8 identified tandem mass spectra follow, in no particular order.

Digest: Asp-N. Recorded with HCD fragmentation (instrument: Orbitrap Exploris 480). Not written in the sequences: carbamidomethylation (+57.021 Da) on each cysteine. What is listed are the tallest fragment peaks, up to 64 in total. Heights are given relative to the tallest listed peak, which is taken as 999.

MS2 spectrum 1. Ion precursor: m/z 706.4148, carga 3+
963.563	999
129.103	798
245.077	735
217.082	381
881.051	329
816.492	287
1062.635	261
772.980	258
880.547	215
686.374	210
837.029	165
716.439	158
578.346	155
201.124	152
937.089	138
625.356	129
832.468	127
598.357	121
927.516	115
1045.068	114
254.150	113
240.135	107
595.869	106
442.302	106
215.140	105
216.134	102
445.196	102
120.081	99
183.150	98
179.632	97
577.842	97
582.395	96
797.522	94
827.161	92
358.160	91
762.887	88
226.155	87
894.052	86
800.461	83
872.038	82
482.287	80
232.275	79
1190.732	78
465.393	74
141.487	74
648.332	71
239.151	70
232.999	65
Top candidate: DELSKIIQKVFASRKELL
Confidence: almost certain, 99%
Explained intensity: 64%; Cleavages seen: 9 of 17; Precursor neutral mass: 2116.223 Da; Specificity: one end was not made by the enzyme
Peak identities:
* 120.081 = Imm-F
* 201.124 = int LS
* 216.134 = int SK
* 217.082 = a2
* 245.077 = b2
* 358.160 = b3
* 442.302 = int LSKI
* 445.196 = b4
* 482.287 = y8^2
* 577.842 = b10^2
* 595.869 = y10^2
* 686.374 = b6
* 716.439 = y12^2
* 772.980 = y13^2
* 816.492 = y7
* 837.029 = y14^2
* 872.038 = y15-NH3^2
* 880.547 = y15^2
* 881.051 = y15^2+i
* 927.516 = b8
* 937.089 = y16^2
* 963.563 = y8
* 1062.635 = y9
* 1190.732 = y10

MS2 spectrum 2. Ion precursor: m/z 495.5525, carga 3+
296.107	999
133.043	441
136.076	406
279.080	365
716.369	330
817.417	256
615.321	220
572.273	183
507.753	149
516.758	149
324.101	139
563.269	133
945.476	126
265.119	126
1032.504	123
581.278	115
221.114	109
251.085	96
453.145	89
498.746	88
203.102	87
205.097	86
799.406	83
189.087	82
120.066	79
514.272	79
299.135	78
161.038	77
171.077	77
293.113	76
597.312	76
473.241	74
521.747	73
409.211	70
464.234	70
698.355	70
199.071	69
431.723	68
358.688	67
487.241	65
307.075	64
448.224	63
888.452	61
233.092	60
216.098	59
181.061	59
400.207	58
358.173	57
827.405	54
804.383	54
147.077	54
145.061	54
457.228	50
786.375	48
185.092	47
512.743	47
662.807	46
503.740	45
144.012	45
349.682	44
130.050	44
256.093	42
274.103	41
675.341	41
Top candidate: CYESGATTTRHTT
Confidence: almost certain, 99%
Explained intensity: 71%; Cleavages seen: 12 of 12; Precursor neutral mass: 1483.636 Da; Specificity: one end was not made by the enzyme
Peak identities:
* 120.066 = y1
* 133.043 = a1
* 136.076 = Imm-Y
* 145.061 = int SG
* 203.102 = y2-H2O
* 216.098 = int SGA
* 221.114 = y2
* 256.093 = int ESG-H2O
* 265.119 = int YE-CO
* 274.103 = int ESG
* 293.113 = int YE
* 296.107 = a2
* 324.101 = b2
* 349.682 = y6-H2O^2
* 358.173 = y3
* 358.688 = y6^2
* 400.207 = y7-H2O^2
* 409.211 = y7^2
* 453.145 = b3
* 464.234 = y9-H2O^2
* 473.241 = y9^2
* 507.753 = y10-H2O^2
* 514.272 = y4
* 516.758 = y10^2
* 572.273 = y11-H2O^2
* 581.278 = y11^2
* 597.312 = y5-H2O
* 615.321 = y5
* 662.807 = y12^2
* 698.355 = y6-H2O
* 716.369 = y6
* 799.406 = y7-H2O
* 817.417 = y7
* 888.452 = y8
* 945.476 = y9
* 1032.504 = y10

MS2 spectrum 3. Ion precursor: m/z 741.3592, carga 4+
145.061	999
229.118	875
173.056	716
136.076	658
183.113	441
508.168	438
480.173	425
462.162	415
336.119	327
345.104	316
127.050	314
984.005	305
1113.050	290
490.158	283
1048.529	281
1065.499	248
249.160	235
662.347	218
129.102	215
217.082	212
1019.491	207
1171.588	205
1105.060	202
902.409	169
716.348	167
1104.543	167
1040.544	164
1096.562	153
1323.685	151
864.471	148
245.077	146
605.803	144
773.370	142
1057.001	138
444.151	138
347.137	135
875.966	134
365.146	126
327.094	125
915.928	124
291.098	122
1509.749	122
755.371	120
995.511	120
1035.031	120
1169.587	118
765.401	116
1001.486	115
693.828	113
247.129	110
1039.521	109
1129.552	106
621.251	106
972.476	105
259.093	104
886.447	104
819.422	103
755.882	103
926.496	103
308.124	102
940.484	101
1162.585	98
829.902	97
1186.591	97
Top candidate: DGN[+0.9840]GYISAAELRHVMTNLGEKLTDEEV
Confidence: highly likely, 85%
Explained intensity: 56%; Cleavages seen: 9 of 26; Precursor neutral mass: 2961.408 Da
Peak identities:
* 136.076 = Imm-Y
* 145.061 = a2
* 173.056 = b2
* 217.082 = int TD
* 229.118 = y2-H2O
* 245.077 = int DE
* 247.129 = y2
* 259.093 = int EE
* 327.094 = b4-H2O
* 336.119 = int N[+0.9840]GY
* 345.104 = b4
* 347.137 = int MTN
* 480.173 = a5
* 490.158 = b5-H2O
* 508.168 = b5
* 621.251 = b6
* 915.928 = b17^2
* 972.476 = b18^2
* 984.005 = y17-NH3^2
* 1001.486 = y9-H2O
* 1019.491 = y9
* 1048.529 = y18-NH3^2
* 1065.499 = b20^2
* 1129.552 = b21^2
* 1162.585 = y21-H2O^2
* 1171.588 = y21^2

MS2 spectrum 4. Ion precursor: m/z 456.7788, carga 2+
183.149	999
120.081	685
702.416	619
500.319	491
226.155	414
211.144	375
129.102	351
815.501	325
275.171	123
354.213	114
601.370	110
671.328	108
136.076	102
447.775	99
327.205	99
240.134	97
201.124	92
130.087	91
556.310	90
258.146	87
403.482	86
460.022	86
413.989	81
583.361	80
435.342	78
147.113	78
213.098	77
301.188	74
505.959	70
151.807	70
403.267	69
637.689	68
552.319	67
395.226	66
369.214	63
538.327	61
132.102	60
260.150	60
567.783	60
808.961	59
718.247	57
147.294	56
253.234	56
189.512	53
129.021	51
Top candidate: PLTTPKQK
Confidence: almost certain, 99%
Explained intensity: 65%; Cleavages seen: 7 of 7; Precursor neutral mass: 911.543 Da; Specificity: one end was not made by the enzyme
Peak identities:
* 129.102 = y1-H2O
* 130.087 = y1-NH3
* 147.113 = y1
* 183.149 = a2
* 211.144 = b2
* 226.155 = int PK
* 258.146 = y2-NH3
* 275.171 = y2
* 301.188 = y5^2
* 327.205 = int TPK
* 354.213 = int PKQ
* 395.226 = b4-H2O
* 403.267 = y3
* 447.775 = prec-H2O^2
* 500.319 = y4
* 583.361 = y5-H2O
* 601.370 = y5
* 702.416 = y6
* 815.501 = y7

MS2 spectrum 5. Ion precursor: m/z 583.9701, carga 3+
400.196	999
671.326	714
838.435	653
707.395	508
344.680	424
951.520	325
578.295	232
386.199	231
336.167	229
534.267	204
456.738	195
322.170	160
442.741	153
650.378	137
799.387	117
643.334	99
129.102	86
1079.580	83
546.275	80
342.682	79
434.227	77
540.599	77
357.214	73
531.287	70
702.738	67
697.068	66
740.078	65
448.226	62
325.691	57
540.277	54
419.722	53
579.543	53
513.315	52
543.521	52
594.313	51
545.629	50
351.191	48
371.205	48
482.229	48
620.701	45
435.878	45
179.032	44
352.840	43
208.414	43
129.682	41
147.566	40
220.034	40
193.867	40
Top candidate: DRVYHQLMGHRPQL
Confidence: almost certain, 99%
Explained intensity: 69%; Cleavages seen: 10 of 13; Precursor neutral mass: 1748.888 Da; Specificity: one end was not made by the enzyme
Peak identities:
* 325.691 = y5^2
* 336.167 = b5^2
* 351.191 = int GHR
* 357.214 = y3
* 371.205 = b3
* 400.196 = b6^2
* 419.722 = y7^2
* 448.226 = b7-NH3^2
* 456.738 = b7^2
* 482.229 = int MGHR
* 513.315 = y4
* 534.267 = b4
* 545.629 = y13^3
* 578.295 = prec-NH3^3
* 643.334 = a5
* 650.378 = y5
* 671.326 = b5
* 707.395 = y6
* 799.387 = b6
* 838.435 = y7
* 951.520 = y8
* 1079.580 = y9

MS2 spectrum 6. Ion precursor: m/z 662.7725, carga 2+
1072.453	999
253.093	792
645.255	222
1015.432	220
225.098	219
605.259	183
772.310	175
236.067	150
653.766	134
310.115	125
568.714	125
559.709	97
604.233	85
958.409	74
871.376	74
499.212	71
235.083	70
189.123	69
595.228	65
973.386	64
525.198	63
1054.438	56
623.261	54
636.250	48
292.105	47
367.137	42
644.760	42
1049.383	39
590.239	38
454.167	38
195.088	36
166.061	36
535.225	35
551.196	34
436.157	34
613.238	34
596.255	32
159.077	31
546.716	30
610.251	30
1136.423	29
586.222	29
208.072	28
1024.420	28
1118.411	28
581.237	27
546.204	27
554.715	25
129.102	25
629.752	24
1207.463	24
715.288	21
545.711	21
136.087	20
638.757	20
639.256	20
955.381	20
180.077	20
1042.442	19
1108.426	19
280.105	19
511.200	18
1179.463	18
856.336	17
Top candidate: DHGGSVGSESGGSAV + a sodium ion in place of a proton (+21.982 Da) (site open)
Confidence: highly likely, 90%
Precursor neutral mass: 1323.530 Da
Peak identities:
* 159.077 = int SA
* 189.123 = y2
* 195.088 = int HG
* 225.098 = a2
* 235.083 = b2-H2O
* 253.093 = b2
* 292.105 = b3-H2O
* 310.115 = b3
* 367.137 = b4
* 436.157 = b5-H2O
* 454.167 = b5
* 525.198 = b12^2
* 535.225 = b6-H2O
* 559.709 = b13-H2O^2
* 568.714 = b13^2
* 595.228 = b14-H2O^2
* 596.255 = y14-H2O^2
* 604.233 = b14^2
* 605.259 = y14^2
* 653.766 = prec-H2O^2
* 715.288 = y8
* 772.310 = y9
* 871.376 = y10
* 958.409 = y11
* 1015.432 = y12
* 1049.383 = b12
* 1054.438 = y13-H2O
* 1072.453 = y13
* 1108.426 = a13
* 1118.411 = b13-H2O
* 1136.423 = b13
* 1179.463 = a14
* 1207.463 = b14

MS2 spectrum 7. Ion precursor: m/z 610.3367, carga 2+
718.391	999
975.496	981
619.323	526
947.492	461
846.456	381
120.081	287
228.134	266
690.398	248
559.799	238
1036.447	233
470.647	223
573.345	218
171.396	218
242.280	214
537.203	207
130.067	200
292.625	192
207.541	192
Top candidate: DRSLFVQELL
Confidence: highly likely, 85%
Explained intensity: 66%; Cleavages seen: 4 of 9; Precursor neutral mass: 1218.659 Da; Specificity: one end was not made by the enzyme
Peak identities:
* 120.081 = Imm-F
* 228.134 = int VQ
* 619.323 = b5
* 690.398 = a6
* 718.391 = b6
* 846.456 = b7
* 947.492 = a8
* 975.496 = b8

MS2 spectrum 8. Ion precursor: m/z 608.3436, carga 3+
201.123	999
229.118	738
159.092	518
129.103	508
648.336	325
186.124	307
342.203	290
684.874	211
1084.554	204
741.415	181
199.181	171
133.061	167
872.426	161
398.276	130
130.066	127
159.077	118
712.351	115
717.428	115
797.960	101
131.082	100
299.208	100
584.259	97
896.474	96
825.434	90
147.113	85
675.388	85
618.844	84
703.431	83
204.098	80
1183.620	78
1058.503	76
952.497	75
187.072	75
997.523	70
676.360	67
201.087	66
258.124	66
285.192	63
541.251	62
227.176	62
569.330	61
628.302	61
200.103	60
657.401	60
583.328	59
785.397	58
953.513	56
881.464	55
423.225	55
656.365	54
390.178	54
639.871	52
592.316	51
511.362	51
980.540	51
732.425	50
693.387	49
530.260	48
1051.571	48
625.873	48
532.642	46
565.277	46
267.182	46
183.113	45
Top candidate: DLIIGKVSTALKGHWAN
Confidence: almost certain, 99%
Explained intensity: 64%; Cleavages seen: 14 of 16; Precursor neutral mass: 1822.009 Da; Specificity: one end was not made by the enzyme
Peak identities:
* 133.061 = y1
* 159.092 = Imm-W
* 186.124 = int GK
* 187.072 = y2-NH3
* 199.181 = int LI-CO
* 201.123 = a2
* 204.098 = y2
* 227.176 = int LI
* 229.118 = b2
* 258.124 = int WA
* 285.192 = int GKV
* 299.208 = int IGK
* 342.203 = b3
* 390.178 = y3
* 398.276 = int IGKV
* 584.259 = y5
* 592.316 = y11^2
* 656.365 = y12^2
* 676.360 = y13-NH3^2
* 684.874 = y13^2
* 712.351 = y6
* 717.428 = b14^2
* 741.415 = y14^2
* 797.960 = y15^2
* 825.434 = y7
* 896.474 = y8
* 997.523 = y9
* 1084.554 = y10
* 1183.620 = y11